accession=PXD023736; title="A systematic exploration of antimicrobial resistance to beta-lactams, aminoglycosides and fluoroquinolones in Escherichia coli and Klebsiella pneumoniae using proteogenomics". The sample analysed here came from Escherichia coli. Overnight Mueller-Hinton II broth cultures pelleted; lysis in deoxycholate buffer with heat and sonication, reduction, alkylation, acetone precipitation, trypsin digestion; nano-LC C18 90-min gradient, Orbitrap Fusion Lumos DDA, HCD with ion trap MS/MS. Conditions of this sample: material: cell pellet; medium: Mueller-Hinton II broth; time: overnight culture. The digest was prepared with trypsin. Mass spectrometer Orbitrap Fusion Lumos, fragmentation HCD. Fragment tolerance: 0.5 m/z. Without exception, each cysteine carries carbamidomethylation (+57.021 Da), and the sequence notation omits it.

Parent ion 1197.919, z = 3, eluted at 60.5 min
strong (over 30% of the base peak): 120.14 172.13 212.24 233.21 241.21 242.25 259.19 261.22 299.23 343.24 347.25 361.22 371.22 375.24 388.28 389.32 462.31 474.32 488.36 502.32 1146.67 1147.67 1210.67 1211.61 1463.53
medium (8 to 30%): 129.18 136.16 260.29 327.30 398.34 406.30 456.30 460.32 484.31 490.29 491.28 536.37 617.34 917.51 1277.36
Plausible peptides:
  NGSFLFPGGYIENADLSSYRPITSHSDEYLIK selected as M+1 (confidence 0.30)
Fragment annotation: 120.14: imm(F); 259.19: b_3+; 1463.53: y_26++ or b_27++; 172.13: b_2+; 406.30: b_4+; 536.37: y_4+; 129.18: y_1-H2O+; 136.16: imm(Y)